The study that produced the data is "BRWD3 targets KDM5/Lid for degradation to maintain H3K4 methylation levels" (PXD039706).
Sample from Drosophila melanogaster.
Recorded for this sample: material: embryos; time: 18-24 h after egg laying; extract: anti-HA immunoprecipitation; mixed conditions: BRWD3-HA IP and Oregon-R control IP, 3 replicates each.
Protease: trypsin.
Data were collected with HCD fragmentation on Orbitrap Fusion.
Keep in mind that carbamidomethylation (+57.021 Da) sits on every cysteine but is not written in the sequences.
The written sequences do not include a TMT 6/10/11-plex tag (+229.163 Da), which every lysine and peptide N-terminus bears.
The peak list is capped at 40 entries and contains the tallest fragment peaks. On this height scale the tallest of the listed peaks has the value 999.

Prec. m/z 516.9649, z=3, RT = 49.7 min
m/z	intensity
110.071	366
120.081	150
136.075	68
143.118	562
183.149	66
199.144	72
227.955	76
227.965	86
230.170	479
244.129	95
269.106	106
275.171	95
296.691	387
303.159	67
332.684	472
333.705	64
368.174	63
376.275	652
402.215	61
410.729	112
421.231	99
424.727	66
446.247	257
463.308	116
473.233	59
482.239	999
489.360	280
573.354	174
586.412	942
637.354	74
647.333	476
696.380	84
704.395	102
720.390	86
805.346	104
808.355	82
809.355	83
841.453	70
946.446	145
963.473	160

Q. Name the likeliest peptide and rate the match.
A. YRDPSDPLK (0.99)

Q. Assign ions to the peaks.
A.
482.24 → b6++
586.41 → y3
376.28 → y1
230.17 → intact tag
647.33 → b3-NH3
332.68 → b3++
489.36 → y2
963.47 → b6
946.45 → b6-NH3
275.17 → b2++
136.08 → imm Y
424.73 → b5++
473.23 → b6-H2O++